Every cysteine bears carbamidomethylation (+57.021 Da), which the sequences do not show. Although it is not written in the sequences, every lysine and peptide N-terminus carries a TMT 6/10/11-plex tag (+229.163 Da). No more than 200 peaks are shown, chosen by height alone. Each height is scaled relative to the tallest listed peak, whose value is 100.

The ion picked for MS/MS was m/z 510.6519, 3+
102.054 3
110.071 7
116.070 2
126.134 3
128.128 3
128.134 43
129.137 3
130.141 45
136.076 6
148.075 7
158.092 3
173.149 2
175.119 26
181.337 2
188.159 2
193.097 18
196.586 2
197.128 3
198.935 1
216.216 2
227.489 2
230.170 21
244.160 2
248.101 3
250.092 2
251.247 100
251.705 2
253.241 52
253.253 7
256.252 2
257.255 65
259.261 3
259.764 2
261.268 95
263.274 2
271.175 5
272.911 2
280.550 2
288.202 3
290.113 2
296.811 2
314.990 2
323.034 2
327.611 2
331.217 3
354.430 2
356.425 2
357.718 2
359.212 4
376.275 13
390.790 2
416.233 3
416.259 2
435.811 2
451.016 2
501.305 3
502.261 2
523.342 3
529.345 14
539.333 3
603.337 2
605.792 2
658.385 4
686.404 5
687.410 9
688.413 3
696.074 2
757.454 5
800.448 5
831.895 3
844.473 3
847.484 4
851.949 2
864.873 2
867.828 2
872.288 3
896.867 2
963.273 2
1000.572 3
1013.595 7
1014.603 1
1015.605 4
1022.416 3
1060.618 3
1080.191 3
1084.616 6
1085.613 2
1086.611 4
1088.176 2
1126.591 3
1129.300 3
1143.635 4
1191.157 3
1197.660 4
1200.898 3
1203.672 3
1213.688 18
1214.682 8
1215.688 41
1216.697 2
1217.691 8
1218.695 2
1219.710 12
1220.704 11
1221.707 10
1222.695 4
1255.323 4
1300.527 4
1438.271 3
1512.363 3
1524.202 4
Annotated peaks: 175.119 y1 +R; 288.202 y2 +I; 416.259 y3 +Q; 529.345 y4 +L; 658.385 y5 +E; 757.454 y6 +V; 359.212 b1 +E; 416.233 b2 +G; 501.305 b5++ +KVE; 158.092 y1-NH3; 271.175 y2-NH3; 331.217 a1; 102.054 immonium E; 230.170 whole tag; 126.134 reporter; 128.128 reporter; 128.134 reporter; 129.137 reporter; 130.141 reporter
Sequences that fit:
1. EGKVELQIR - 90%
Modifications: only the fixed ones
Molecular formula: C62[13C]8H122N16[15N]2O19
Calculated mass: 1528.9343 Da
Mass error: -0.3 ppm
Matched intensity: 22%
Bonds covered: 8 of 8
Species: Mytilus galloprovincialis
Observed mass: 1528.934 Da
Order not shown by the fragments: none

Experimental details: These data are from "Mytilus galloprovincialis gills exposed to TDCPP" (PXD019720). Derived from Mytilus galloprovincialis. Sample conditions: run type: fraction series; material: gills; mixed conditions: control, solvent control (acetone) and TDCPP 10 µg/L at 7 and 28 days; extract: high pH reversed-phase peptide fraction; fraction: fraction 4. The proteins underwent trypsin digestion. Instrument used: LTQ Orbitrap Elite.